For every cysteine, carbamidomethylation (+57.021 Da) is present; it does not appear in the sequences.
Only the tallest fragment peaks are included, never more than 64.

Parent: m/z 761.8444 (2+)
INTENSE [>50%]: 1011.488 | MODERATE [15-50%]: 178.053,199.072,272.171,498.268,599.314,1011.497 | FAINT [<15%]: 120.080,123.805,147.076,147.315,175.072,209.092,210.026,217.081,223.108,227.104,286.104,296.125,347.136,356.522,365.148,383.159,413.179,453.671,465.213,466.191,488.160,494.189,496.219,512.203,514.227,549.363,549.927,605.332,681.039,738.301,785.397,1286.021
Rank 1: [Gln->pyro-Glu]-QPSSEPEWTPEPR
P(correct): 99%
Other possibilities: -
Mods: cyclisation to pyroglutamate on the N-terminus
Precursor error: +0.4 ppm
Explained intensity: 69%
Source protein: Protein PRRC2B (PRRC2B, Q5JSZ5)
Location: 911-923
Precursor neutral mass: 1521.674 Da
Residues the ladder does not order: Q1-P2, P6-E7, P10-E11, P12-R13
Peaks accounted for: internal SS-CO at 147.08, internal SS at 175.07, internal SE-H2O at 199.07, b2 at 209.09, internal SE at 217.08, internal EP at 227.10, y2 at 272.17, b3 at 296.13, b4-H2O at 365.15, b4 at 383.16, b5-H2O at 494.19, y4 at 498.27, b5 at 512.20, internal PEWT at 514.23, y5 at 599.31, b7 at 738.30, y6 at 785.40, y8 at 1011.49

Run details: Source organism: Homo sapiens. Digestion was done with trypsin. Recorded on LTQ Orbitrap Elite. Fragments with a clear isotope pattern were recalculated as singly charged ions.